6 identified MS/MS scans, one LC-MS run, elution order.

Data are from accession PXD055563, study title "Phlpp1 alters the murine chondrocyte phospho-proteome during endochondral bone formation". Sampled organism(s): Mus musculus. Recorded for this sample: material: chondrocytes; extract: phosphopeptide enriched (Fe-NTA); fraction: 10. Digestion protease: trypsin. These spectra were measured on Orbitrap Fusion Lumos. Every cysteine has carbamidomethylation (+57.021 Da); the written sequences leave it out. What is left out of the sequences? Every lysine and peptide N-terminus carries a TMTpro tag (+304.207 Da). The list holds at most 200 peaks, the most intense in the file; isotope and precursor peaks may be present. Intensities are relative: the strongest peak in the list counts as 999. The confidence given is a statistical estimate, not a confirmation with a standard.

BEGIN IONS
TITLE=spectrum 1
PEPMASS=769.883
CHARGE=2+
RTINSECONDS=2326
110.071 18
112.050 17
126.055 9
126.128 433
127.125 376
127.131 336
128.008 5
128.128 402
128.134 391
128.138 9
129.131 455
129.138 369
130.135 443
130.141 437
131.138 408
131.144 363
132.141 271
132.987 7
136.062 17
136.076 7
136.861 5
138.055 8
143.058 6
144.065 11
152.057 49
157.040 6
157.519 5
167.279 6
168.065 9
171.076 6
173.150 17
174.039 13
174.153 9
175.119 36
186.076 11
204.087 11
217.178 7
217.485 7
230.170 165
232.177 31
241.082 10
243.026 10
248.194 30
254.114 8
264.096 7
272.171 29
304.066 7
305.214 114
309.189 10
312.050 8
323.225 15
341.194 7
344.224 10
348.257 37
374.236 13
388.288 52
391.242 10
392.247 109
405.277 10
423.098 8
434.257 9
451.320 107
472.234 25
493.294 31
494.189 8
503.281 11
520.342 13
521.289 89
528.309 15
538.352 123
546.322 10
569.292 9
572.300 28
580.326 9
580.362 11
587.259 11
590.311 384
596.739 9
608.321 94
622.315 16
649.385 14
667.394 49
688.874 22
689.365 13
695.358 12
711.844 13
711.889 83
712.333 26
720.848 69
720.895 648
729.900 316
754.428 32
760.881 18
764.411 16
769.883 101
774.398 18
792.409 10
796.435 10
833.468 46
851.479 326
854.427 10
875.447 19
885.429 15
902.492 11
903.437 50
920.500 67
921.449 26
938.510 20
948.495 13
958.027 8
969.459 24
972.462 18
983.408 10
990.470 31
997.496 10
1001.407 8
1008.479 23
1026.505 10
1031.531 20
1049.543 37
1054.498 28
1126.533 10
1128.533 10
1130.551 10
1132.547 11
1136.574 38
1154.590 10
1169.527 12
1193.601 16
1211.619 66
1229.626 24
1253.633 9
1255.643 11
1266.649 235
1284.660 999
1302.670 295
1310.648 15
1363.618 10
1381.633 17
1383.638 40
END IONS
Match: SES(ph)PSESK (99%)
Intensity explained: 66%
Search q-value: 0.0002
Fragment ions: 451.32: y1+ +K, 538.35: y2+ +S, 667.39: y3+ +E, 754.43: y4+ +S, 851.48: y5+ +P, 392.25: b1+ +S, 521.29: b2+ +E, 1001.41: b6+, 520.34: y2-H2O+, 649.39: y3-H2O+, 833.47: y5-H2O+, 920.50: y6-H3PO4+, 1049.54: y7-H3PO4+, 503.28: b2-H2O+, 590.31: b3-H3PO4+, 774.40: b5-H3PO4+, 903.44: b6-H3PO4+, 983.41: b6-H2O+, 990.47: b7-H3PO4+, 493.29: a2+, 720.90: prec-H3PO4++, 760.88: prec-H2O++, 769.88: prec++, 305.21: intact tag, 126.13: reporter ion, 127.13: reporter ion, 127.13: reporter ion, 128.13: reporter ion, 128.13: reporter ion, 128.14: reporter ion, 129.13: reporter ion, 129.14: reporter ion, 130.14: reporter ion, 130.14: reporter ion, 131.14: reporter ion, 131.14: reporter ion, 132.14: reporter ion

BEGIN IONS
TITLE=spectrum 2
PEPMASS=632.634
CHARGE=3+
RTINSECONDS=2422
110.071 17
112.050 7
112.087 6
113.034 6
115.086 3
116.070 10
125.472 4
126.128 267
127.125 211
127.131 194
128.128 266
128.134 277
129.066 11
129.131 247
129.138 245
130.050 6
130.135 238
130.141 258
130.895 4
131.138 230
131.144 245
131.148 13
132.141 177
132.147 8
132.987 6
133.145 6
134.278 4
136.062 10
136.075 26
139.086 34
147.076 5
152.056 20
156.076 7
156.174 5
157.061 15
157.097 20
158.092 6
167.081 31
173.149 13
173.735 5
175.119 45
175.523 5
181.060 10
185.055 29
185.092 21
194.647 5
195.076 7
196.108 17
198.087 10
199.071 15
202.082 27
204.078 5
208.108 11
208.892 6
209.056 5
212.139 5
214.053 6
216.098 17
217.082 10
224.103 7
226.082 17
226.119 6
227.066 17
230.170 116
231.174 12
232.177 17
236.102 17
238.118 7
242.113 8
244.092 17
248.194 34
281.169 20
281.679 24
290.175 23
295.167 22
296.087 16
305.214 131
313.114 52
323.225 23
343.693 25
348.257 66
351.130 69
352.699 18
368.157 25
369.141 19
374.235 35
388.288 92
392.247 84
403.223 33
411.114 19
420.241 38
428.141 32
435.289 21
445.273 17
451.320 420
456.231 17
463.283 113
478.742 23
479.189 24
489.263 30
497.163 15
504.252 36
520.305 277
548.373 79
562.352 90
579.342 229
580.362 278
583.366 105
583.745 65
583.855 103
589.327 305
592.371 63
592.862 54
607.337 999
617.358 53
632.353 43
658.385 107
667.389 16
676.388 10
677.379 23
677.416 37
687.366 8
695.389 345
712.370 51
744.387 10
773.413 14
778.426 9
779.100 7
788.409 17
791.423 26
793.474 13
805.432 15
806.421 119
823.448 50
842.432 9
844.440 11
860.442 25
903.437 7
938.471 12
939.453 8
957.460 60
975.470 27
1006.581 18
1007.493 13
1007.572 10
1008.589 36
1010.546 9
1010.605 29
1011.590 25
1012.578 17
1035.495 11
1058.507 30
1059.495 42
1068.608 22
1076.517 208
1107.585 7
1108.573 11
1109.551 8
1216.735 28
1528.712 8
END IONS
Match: SAGSPSS(ph)DQDEK (90%); SAGSPS(ph)SDQDEK (5%)
Intensity explained: 70%
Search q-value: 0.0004
Fragment ions, assuming the first: 451.32: y1+ +K, 580.36: y2+ +E, 695.39: y3+ +D, 823.45: y4+ +Q, 938.47: y5+ +D, 392.25: b1+ +S, 463.28: b2+ +A, 520.31: b3+ +G, 607.34: b4+ +S, 791.42: b6+ +PS, 562.35: y2-H2O+, 281.68: y2-H2O++, 677.38: y3-H2O+, 805.43: y4-H2O+, 806.42: y4-NH3+, 403.22: y4-H2O++, 1007.49: y6-H3PO4+, 504.25: y6-H3PO4++, 445.27: b2-H2O+, 589.33: b4-H2O+, 773.41: b6-H2O+, 860.44: b7-H3PO4+, 975.47: b8-H3PO4+, 435.29: a2+, 579.34: a4+, 129.07: int. AG, 157.10: int. SP-CO, 167.08: int. SP-H2O, 185.09: int. SP, 198.09: int. AGS-H2O, 216.10: int. AGS, 224.10: int. GSP-H2O, 242.11: int. GSP, 244.09: int. DQ, 305.21: intact tag, 126.13: reporter ion, 127.13: reporter ion, 127.13: reporter ion, 128.13: reporter ion, 128.13: reporter ion, 129.13: reporter ion, 129.14: reporter ion, 130.14: reporter ion, 130.14: reporter ion, 131.14: reporter ion, 131.14: reporter ion, 131.15: reporter ion, 132.14: reporter ion, 132.15: reporter ion, 133.15: reporter ion

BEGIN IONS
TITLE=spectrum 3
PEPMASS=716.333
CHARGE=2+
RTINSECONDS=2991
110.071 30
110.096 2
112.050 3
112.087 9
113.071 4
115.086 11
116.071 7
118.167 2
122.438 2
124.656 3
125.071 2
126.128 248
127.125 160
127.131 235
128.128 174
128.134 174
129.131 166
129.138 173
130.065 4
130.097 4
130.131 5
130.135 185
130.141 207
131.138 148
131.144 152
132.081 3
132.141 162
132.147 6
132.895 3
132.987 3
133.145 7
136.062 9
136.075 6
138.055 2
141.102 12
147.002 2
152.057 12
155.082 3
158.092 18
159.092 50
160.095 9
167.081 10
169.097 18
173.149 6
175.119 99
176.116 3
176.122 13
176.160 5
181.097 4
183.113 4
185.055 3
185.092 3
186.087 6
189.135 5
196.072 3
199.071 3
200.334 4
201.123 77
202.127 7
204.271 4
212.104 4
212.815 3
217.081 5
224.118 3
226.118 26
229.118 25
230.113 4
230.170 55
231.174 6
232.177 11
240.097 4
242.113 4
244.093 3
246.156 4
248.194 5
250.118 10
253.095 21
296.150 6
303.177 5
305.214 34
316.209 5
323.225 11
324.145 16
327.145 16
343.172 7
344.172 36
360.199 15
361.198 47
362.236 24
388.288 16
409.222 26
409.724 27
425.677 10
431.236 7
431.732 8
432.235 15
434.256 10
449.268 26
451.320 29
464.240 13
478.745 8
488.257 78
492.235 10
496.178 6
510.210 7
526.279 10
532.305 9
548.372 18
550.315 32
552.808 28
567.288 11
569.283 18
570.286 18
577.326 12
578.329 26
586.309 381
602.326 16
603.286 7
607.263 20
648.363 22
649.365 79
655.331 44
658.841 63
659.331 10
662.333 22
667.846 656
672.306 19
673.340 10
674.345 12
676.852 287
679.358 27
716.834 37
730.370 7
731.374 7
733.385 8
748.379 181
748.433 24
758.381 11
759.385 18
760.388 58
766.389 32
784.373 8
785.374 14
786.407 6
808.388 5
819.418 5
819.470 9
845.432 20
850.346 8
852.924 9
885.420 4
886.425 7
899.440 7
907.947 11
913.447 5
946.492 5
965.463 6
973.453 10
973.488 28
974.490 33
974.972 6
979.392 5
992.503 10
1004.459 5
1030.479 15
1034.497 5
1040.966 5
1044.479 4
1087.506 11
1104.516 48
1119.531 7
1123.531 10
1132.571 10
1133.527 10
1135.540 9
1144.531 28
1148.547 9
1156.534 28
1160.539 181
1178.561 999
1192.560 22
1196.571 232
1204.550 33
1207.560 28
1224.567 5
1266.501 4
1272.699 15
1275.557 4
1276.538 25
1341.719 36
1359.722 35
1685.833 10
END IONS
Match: GSTES(ph)PQWR (99%)
Intensity explained: 44%
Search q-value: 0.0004
Fragment ions: 175.12: y1+ +R, 361.20: y2+ +W, 586.31: y4+ +PQ, 362.24: b1+ +G, 449.27: b2+ +S, 550.32: b3+ +T, 679.36: b4+ +E, 158.09: y1-NH3+, 344.17: y2-NH3+, 569.28: y4-NH3+, 655.33: y5-H3PO4+, 784.37: y6-H3PO4+, 885.42: y7-H3PO4+, 532.31: b3-H2O+, 748.38: b5-H3PO4+, 845.43: b6-H3PO4+, 973.49: b7-H3PO4+, 112.09: immonium R-NH3, 159.09: immonium W, 305.21: intact tag, 126.13: reporter ion, 127.13: reporter ion, 127.13: reporter ion, 128.13: reporter ion, 128.13: reporter ion, 129.13: reporter ion, 129.14: reporter ion, 130.13: reporter ion, 130.14: reporter ion, 130.14: reporter ion, 131.14: reporter ion, 131.14: reporter ion, 132.14: reporter ion, 132.15: reporter ion, 133.15: reporter ion, 160.10: immonium W isotope, 176.12: y1+ isotope, 974.49: b7-H3PO4+ isotope

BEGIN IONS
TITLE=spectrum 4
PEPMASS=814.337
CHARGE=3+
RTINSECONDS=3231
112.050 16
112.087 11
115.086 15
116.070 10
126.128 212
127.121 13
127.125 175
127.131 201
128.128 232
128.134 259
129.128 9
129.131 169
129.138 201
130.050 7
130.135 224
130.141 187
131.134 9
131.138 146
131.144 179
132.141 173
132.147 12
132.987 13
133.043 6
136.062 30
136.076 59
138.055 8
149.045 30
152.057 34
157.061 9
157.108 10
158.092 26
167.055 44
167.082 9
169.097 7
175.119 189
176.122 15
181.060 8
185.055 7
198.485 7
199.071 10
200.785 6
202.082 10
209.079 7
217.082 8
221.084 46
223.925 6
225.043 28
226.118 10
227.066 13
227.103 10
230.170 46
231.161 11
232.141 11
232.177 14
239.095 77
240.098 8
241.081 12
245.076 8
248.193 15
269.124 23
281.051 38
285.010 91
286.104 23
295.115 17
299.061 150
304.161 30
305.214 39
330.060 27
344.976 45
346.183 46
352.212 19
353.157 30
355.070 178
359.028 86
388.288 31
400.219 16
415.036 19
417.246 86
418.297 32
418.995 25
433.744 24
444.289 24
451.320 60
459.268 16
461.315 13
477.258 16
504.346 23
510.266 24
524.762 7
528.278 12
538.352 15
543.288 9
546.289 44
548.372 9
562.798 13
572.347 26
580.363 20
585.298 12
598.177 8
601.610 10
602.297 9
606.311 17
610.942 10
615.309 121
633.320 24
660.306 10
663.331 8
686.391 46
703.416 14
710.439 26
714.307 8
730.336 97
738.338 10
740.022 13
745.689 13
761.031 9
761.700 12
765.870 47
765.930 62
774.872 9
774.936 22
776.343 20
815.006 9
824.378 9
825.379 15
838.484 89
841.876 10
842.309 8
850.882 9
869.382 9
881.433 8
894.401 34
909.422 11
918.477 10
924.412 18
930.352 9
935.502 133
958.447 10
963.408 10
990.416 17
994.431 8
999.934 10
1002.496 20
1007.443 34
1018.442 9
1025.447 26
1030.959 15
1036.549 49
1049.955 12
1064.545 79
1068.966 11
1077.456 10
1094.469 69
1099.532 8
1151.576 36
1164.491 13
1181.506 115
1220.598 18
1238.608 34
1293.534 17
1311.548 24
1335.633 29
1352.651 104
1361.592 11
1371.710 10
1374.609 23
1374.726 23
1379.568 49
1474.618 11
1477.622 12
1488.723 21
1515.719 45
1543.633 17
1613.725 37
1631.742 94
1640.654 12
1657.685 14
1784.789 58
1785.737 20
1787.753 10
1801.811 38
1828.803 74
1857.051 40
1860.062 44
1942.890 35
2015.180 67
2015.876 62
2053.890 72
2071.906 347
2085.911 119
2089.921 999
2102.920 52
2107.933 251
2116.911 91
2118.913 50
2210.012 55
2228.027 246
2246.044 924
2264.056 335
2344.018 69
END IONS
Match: RQNYS(ph)ESSNYDS(ph)ELER (95%)
Intensity explained: 36%
Fragment ions: 175.12: y1+ +R, 304.16: y2+ +E, 417.25: y3+ +L, 546.29: y4+ +E, 461.32: b1+ +R, 231.16: b1++, 703.42: b3+ +QN, 352.21: b3++, 433.74: b4++ +Y, 157.11: y1-H2O+, 158.09: y1-NH3+, 400.22: y3-NH3+, 528.28: y4-H2O+, 615.31: y5-H3PO4+, 730.34: y6-H3PO4+, 1007.44: y8-H3PO4+, 1094.47: y9-H3PO4+, 1181.51: y10-H3PO4+, 572.35: b2-NH3+, 686.39: b3-NH3+, 935.50: b5-H3PO4+, 1064.55: b6-H3PO4+, 1151.58: b7-H3PO4+, 1238.61: b8-H3PO4+, 1352.65: b9-H3PO4+, 1515.72: b10-H3PO4+, 112.09: immonium R-NH3, 136.08: immonium Y, 305.21: intact tag, 126.13: reporter ion, 127.12: reporter ion, 127.13: reporter ion, 127.13: reporter ion, 128.13: reporter ion, 128.13: reporter ion, 129.13: reporter ion, 129.13: reporter ion, 129.14: reporter ion, 130.14: reporter ion, 130.14: reporter ion, 131.13: reporter ion, 131.14: reporter ion, 131.14: reporter ion, 132.14: reporter ion, 132.15: reporter ion, 176.12: y1+ isotope

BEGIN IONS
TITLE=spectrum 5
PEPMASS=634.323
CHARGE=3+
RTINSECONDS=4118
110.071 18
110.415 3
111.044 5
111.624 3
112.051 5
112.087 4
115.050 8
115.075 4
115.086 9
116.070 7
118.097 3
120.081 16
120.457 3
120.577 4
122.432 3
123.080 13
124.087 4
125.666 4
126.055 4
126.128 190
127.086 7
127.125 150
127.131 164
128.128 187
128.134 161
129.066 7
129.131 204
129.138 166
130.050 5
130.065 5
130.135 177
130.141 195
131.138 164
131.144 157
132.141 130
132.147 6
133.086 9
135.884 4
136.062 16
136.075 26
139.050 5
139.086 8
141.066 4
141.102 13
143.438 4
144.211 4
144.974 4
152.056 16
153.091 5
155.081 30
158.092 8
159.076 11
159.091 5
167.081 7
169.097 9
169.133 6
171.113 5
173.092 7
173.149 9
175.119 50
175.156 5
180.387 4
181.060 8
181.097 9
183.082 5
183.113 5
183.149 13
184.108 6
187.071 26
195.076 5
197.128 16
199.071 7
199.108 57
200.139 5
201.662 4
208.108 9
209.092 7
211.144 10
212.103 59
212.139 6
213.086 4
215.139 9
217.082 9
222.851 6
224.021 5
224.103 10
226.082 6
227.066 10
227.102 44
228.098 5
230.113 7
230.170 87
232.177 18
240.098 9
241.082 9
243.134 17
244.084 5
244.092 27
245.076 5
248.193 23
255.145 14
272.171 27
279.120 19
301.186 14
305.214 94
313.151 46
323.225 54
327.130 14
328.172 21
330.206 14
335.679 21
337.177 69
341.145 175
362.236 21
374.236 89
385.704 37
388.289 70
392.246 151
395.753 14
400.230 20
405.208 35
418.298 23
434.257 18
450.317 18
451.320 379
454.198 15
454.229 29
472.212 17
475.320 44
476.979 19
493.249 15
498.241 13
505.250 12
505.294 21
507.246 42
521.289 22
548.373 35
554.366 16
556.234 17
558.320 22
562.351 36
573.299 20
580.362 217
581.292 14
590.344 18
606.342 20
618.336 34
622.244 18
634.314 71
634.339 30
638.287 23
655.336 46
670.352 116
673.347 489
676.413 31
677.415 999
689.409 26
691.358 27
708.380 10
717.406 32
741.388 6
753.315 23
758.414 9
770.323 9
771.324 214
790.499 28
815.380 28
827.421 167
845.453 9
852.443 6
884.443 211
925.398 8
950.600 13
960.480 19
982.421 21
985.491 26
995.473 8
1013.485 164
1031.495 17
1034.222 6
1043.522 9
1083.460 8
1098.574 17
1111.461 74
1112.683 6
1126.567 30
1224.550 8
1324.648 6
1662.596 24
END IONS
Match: S(ph)PSDPGGELPEK (85%); SPS(ph)DPGGELPEK (15%)
Intensity explained: 71%
Fragment ions, assuming the first: 451.32: y1+ +K, 580.36: y2+ +E, 677.42: y3+ +P, 790.50: y4+ +L, 395.75: y4++, 472.21: b1+ +S(ph), 771.32: b4+ +PSD, 925.40: b6+ +PG, 982.42: b7+ +G, 1111.46: b8+ +E, 1224.55: b9+ +L, 562.35: y2-H2O+, 330.21: y3-H2O++, 558.32: b3-H3PO4+, 638.29: b3-H2O+, 673.35: b4-H3PO4+, 753.32: b4-H2O+, 827.42: b6-H3PO4+, 884.44: b7-H3PO4+, 1013.49: b8-H3PO4+, 1126.57: b9-H3PO4+, 115.05: int. GG, 127.09: int. PG-CO, 155.08: int. PG, 159.08: int. GE-CO, 183.15: int. LP-CO, 187.07: int. GE, 199.11: int. PE-CO, 209.09: int. PE-H2O, 211.14: int. LP, 212.10: int. PGG, 213.09: int. DP, 215.14: int. EL-CO, 226.08: int. GGE-H2O, 227.10: int. PE, 243.13: int. EL, 244.09: int. GGE, 327.13: int. DPGG, 341.15: int. PGGE, 454.23: int. PGGEL, 305.21: intact tag, 126.13: reporter ion, 127.13: reporter ion, 127.13: reporter ion, 128.13: reporter ion, 128.13: reporter ion, 129.13: reporter ion, 129.14: reporter ion, 130.14: reporter ion, 130.14: reporter ion, 131.14: reporter ion, 131.14: reporter ion, 132.14: reporter ion, 132.15: reporter ion

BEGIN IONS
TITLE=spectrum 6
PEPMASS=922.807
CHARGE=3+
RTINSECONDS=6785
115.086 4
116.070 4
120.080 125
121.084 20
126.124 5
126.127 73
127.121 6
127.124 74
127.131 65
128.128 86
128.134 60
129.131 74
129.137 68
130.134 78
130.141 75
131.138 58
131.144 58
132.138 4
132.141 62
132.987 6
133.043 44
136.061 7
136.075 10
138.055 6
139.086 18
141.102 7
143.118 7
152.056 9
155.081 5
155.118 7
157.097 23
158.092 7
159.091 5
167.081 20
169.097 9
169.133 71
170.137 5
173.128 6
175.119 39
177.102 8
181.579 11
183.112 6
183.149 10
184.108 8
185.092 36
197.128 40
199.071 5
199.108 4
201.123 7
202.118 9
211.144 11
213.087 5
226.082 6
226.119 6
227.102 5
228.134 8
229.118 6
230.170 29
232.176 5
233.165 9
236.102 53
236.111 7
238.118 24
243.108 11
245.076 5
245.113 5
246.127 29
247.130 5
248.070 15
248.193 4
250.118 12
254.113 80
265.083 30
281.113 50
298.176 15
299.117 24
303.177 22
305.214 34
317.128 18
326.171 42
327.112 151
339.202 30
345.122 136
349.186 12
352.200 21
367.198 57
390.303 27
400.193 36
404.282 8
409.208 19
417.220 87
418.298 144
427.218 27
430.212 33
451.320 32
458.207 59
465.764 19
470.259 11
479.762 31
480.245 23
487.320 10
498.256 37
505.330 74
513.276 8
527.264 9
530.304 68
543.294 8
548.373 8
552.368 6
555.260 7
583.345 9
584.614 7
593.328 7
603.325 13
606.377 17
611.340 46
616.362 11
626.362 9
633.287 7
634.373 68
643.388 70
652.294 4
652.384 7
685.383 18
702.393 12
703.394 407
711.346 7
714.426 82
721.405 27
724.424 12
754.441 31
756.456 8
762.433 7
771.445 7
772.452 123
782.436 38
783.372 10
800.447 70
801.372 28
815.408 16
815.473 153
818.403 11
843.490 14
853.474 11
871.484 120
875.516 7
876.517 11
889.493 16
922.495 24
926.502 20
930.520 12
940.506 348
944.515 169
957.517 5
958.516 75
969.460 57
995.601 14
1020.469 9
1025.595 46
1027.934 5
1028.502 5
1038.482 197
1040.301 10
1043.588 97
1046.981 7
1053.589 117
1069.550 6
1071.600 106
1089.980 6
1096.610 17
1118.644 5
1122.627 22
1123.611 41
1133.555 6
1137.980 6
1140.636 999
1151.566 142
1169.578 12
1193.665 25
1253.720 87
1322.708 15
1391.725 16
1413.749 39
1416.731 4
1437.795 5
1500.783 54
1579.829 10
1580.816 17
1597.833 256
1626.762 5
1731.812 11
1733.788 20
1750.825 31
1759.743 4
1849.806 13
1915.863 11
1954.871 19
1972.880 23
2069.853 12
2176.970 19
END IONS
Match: LSES(ph)PASLPSCLPVETALINQR (99%)
Intensity explained: 71%
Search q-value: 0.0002
Fragment ions: 175.12: y1+ +R, 303.18: y2+ +Q, 417.22: y3+ +N, 530.30: y4+ +I, 643.39: y5+ +L, 714.43: y6+ +A, 815.47: y7+ +T, 944.52: y8+ +E, 1043.59: y9+ +V, 1140.64: y10+ +P, 1253.72: y11+ +L, 1413.75: y12+ +C, 1500.78: y13+ +S, 1597.83: y14+ +P, 418.30: b1+ +L, 505.33: b2+ +S, 634.37: b3+ +E, 801.37: b4+ +S(ph), 969.46: b6+ +PA, 1169.58: b8+ +SL, 1626.76: b12+, 158.09: y1-NH3+, 400.19: y3-NH3+, 513.28: y4-NH3+, 626.36: y5-NH3+, 926.50: y8-H2O+, 1122.63: y10-H2O+, 1123.61: y10-NH3+, 1579.83: y14-H2O+, 1580.82: y14-NH3+, 487.32: b2-H2O+, 616.36: b3-H2O+, 703.39: b4-H3PO4+, 800.45: b5-H3PO4+, 871.48: b6-H3PO4+, 958.52: b7-H3PO4+, 1038.48: b7-H2O+, 1071.60: b8-H3PO4+, 1151.57: b8-H2O+, 390.30: a1+, 606.38: a3+, 141.10: int. PA-CO, 157.10: int. PS-CO, 167.08: int. PS-H2O, 169.10: int. PA, 169.13: int. PV-CO, 173.13: int. SL-CO, 183.11: int. SL-H2O, 183.15: int. LP-CO, 185.09: int. PS, 197.13: int. PV, 201.12: int. SL, 211.14: int. LP, 228.13: int. IN, 229.12: int. VE, 243.11: int. NQ, 248.07: int. SC, 298.18: int. SLP, 326.17: int. PVE, 327.11: int. PSC-H2O, 345.12: int. PSC, 427.22: int. PVET, 458.21: int. LPSC, 498.26: int. PVETA, 555.26: int. PSCLP, 611.34: int. PVETAL, 133.04: immonium C(cam), 305.21: intact tag, 126.12: reporter ion, 126.13: reporter ion, 127.12: reporter ion, 127.12: reporter ion, 127.13: reporter ion, 128.13: reporter ion, 128.13: reporter ion, 129.13: reporter ion, 129.14: reporter ion, 130.13: reporter ion, 130.14: reporter ion, 131.14: reporter ion, 131.14: reporter ion, 132.14: reporter ion, 132.14: reporter ion, 170.14: int. PV-CO isotope